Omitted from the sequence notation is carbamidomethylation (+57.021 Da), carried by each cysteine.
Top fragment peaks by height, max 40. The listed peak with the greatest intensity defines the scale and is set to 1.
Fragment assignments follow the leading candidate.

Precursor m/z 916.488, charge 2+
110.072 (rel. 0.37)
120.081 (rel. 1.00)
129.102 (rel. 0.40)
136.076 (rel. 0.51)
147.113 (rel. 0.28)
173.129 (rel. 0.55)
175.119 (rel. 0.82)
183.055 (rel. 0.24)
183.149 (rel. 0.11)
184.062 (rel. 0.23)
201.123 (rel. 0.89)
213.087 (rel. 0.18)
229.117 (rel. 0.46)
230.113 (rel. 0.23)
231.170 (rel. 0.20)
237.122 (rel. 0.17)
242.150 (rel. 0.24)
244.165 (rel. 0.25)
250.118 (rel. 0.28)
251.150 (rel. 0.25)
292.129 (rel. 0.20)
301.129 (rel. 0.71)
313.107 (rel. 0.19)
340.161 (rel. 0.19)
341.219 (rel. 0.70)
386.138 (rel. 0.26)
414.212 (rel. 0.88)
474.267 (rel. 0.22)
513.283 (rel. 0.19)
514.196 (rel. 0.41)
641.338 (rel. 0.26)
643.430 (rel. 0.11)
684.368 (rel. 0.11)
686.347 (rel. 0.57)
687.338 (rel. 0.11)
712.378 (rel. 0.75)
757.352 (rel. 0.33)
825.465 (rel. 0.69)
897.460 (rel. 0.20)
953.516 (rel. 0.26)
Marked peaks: {"y2": 231.170, "b2": 301.129, "b3": 414.212, "b4": 513.283, "b5": 641.338, "b6": 712.378, "b7": 825.465, "b8": 953.516, "b12 2+": 684.368, "int GFS": 292.129, "int LVQ": 341.219, "Imm-H": 110.072, "Imm-F": 120.081, "Imm-Y": 136.076}
What it could be:
1) YHLVQAIQQTQGFSLV [0.99]
Theoretical neutral mass: 1830.9628 Da | Share of listed intensity explained: 46% | Bonds covered: 9 of 15 | Taxon: Spodoptera frugiperda

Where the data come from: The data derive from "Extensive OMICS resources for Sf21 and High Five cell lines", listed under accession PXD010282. The study covers Spodoptera frugiperda and Trichoplusia ni. Recorded for this sample: strain: Sf21; material: cells; extract: tryptic peptides, high pH reversed-phase prefractionated; method: MaxQuant Andromeda peak list, HCD FTMS. Digested with trypsin. Fragment peaks have been charge-reduced to 1+ wherever their charge could be determined.